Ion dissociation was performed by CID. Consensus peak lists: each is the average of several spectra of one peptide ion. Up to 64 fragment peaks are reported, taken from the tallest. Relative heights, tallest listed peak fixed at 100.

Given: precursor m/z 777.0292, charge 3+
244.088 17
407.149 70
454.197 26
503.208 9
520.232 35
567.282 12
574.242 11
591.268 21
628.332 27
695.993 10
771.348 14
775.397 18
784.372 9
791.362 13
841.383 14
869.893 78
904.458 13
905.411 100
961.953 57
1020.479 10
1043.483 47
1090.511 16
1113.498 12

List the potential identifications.
1. NEYLAGDDFTLADLSHLPNSH | 99%

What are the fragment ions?
b2+ (244.09); b3+ (407.15); y4+ (454.20); b4-NH3+ (503.21); b4+ (520.23); y5+ (567.28); b5-NH3+ (574.24); b5+ (591.27); y19+++ (695.99); precursor-NH3+++ (771.35); y7+ (791.36); y15++ (841.38); y16++ (869.89); y8+ (904.46); y17++ (905.41); y18++ (961.95); y19++ (1043.48); y10+ (1090.51)